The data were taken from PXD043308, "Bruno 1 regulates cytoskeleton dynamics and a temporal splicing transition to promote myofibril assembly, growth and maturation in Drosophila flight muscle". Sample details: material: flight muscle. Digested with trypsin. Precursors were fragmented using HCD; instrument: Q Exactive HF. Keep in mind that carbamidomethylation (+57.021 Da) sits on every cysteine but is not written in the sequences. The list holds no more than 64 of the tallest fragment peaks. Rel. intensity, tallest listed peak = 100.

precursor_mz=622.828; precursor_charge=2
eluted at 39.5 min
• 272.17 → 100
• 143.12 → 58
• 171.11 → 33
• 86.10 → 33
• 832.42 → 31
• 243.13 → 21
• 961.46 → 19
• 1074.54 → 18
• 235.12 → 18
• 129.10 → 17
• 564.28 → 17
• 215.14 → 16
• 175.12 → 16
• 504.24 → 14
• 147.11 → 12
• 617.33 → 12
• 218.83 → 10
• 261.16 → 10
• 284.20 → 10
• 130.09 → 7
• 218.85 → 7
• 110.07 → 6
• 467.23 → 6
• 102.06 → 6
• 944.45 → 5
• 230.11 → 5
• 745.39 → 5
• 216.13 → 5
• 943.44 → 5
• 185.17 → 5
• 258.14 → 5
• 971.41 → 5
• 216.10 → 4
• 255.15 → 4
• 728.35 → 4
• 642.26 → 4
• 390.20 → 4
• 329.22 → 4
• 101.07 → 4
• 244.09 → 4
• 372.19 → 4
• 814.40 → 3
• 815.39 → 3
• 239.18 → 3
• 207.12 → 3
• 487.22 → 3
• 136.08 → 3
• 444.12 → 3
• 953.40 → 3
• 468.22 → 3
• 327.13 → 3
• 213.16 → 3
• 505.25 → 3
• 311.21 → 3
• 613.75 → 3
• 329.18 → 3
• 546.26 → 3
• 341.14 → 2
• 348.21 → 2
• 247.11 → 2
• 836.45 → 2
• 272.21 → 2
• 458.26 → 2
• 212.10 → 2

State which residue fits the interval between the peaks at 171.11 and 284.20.
Difference 113.09, in line with leucine or isoleucine (L/I) (residue mass 113.08).

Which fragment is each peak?
  147.11 y1
  261.16 y2
  390.20 y3
  504.24 y4
  617.33 y5
  745.39 y6
  832.42 y7
  961.46 y8
  1074.54 y9
  171.11 b2
  284.20 b3
  129.10 y1-H2O
  130.09 y1-NH3
  372.19 y3-H2O
  487.22 y4-NH3
  728.35 y6-NH3
  814.40 y7-H2O
  815.39 y7-NH3
  943.44 y8-H2O
  143.12 a2
  185.17 int VL-CO
  213.16 int VL
  215.14 int LE-CO
  216.10 int SQ
  243.13 int LE
  244.09 int NE
  329.18 int SQL
  86.10 immonium L/I
  101.07 immonium Q
  102.06 immonium E
  944.45 y8-H2O isotope

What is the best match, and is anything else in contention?
AVLESQLNENK [secure, 99%]